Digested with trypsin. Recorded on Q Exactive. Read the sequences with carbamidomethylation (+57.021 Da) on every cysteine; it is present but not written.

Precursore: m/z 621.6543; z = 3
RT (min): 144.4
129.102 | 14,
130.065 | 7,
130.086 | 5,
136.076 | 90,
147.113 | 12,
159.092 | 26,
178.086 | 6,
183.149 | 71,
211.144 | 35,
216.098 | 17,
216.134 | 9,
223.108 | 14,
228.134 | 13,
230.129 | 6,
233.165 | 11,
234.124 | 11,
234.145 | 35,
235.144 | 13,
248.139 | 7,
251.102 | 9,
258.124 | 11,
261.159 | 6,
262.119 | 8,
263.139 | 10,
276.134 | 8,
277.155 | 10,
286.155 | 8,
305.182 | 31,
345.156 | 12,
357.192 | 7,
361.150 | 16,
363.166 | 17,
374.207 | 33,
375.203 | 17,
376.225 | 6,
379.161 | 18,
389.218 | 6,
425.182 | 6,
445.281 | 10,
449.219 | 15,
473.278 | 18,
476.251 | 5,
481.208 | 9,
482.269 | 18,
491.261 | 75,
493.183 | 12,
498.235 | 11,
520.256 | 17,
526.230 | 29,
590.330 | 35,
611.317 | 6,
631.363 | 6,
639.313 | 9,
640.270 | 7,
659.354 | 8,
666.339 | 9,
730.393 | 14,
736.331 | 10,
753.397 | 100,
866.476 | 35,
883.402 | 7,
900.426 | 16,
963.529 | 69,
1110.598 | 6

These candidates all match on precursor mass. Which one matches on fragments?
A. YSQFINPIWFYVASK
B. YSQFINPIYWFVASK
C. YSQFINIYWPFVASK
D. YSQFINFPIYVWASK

D, which is YSQFINFPIYVWASK. Count the b and y ions that match: 8 for A, 8 for B, 8 for C and 15 for D.

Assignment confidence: 99%
Peak annotations: 129.102 is y1-H2O, 130.086 is y1-NH3, 136.076 is Imm-Y, 147.113 is y1, 159.092 is Imm-W, 183.149 is internal PI-CO, 211.144 is internal PI, 216.098 is internal SQ, 216.134 is y2-H2O, 223.108 is a2, 228.134 is internal IN, 230.129 is internal WA-CO, 233.165 is internal FI-CO, 234.124 is internal NF-CO, 234.145 is y2, 235.144 is internal YV-CO, 248.139 is internal QF-CO, 251.102 is b2, 258.124 is internal WA, 261.159 is internal FI, 262.119 is internal NF, 263.139 is internal YV, 276.134 is internal QF, 277.155 is internal IY, 286.155 is internal VW, 305.182 is y3, 345.156 is internal WAS, 357.192 is internal VWA, 361.150 is b3-H2O, 363.166 is internal SQF, 374.207 is internal PIY, 375.203 is internal FIN, 376.225 is internal IYV, 379.161 is b3, 389.218 is internal QFI, 449.219 is internal YVW, 473.278 is internal PIYV, 476.251 is internal SQFI, 482.269 is y8++, 491.261 is y4, 498.235 is a4, 520.256 is internal YVWA, 526.230 is b4, 590.330 is y5, 611.317 is a5, 639.313 is b5, 659.354 is internal PIYVW, 730.393 is internal PIYVWA, 736.331 is b6-NH3, 753.397 is y6, 866.476 is y7, 883.402 is b7-NH3, 900.426 is b7, 963.529 is y8, 1110.598 is y9